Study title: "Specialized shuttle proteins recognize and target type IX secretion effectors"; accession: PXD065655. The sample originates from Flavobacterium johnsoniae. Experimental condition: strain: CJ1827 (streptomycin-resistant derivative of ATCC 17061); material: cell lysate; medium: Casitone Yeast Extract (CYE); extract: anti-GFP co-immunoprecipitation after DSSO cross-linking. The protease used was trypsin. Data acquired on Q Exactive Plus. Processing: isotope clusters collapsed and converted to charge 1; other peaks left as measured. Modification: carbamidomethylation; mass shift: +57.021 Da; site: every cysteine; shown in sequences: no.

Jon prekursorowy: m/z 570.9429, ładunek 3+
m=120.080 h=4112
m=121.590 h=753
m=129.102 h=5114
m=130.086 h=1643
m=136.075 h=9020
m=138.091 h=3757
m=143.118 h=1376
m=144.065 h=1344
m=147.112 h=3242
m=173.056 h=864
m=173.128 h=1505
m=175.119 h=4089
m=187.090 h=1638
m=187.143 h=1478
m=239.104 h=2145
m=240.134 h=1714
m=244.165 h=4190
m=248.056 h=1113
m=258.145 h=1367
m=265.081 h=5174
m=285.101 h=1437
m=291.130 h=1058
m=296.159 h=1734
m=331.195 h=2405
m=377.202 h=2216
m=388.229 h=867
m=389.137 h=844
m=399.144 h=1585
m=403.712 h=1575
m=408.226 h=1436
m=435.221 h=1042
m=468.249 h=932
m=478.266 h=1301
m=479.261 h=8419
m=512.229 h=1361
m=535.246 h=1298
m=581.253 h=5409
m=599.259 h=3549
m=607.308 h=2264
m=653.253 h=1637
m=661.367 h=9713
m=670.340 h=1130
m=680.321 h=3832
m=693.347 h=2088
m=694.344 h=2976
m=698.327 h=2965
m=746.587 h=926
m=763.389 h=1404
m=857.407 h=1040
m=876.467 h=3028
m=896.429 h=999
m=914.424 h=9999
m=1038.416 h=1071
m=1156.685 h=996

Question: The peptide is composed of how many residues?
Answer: 15 residues.

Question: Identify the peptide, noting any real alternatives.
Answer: M[Oxidation]HNLSVVGSYEFSPK (prob. 98%)

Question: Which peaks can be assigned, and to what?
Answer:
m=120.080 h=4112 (immonium F)
m=121.590 h=753 (unassigned)
m=129.102 h=5114 (y1-18)
m=130.086 h=1643 (y1-17)
m=136.075 h=9020 (immonium Y)
m=138.091 h=3757 (unassigned)
m=143.118 h=1376 (unassigned)
m=144.065 h=1344 (unassigned)
m=147.112 h=3242 (y1)
m=173.056 h=864 (unassigned)
m=173.128 h=1505 (unassigned)
m=175.119 h=4089 (unassigned)
m=187.090 h=1638 (unassigned)
m=187.143 h=1478 (unassigned)
m=239.104 h=2145 (unassigned)
m=240.134 h=1714 (unassigned)
m=244.165 h=4190 (y2)
m=248.056 h=1113 (unassigned)
m=258.145 h=1367 (unassigned)
m=265.081 h=5174 (unassigned)
m=285.101 h=1437 (b2)
m=291.130 h=1058 (b5-18^2)
m=296.159 h=1734 (unassigned)
m=331.195 h=2405 (y3)
m=377.202 h=2216 (unassigned)
m=388.229 h=867 (unassigned)
m=389.137 h=844 (unassigned)
m=399.144 h=1585 (b3)
m=403.712 h=1575 (unassigned)
m=408.226 h=1436 (unassigned)
m=435.221 h=1042 (unassigned)
m=468.249 h=932 (unassigned)
m=478.266 h=1301 (y4)
m=479.261 h=8419 (unassigned)
m=512.229 h=1361 (b4)
m=535.246 h=1298 (unassigned)
m=581.253 h=5409 (b5-18)
m=599.259 h=3549 (b5)
m=607.308 h=2264 (y5)
m=653.253 h=1637 (unassigned)
m=661.367 h=9713 (unassigned)
m=670.340 h=1130 (unassigned)
m=680.321 h=3832 (b6-18)
m=693.347 h=2088 (unassigned)
m=694.344 h=2976 (unassigned)
m=698.327 h=2965 (b6)
m=746.587 h=926 (unassigned)
m=763.389 h=1404 (unassigned)
m=857.407 h=1040 (y7)
m=876.467 h=3028 (unassigned)
m=896.429 h=999 (unassigned)
m=914.424 h=9999 (y8)
m=1038.416 h=1071 (unassigned)
m=1156.685 h=996 (unassigned)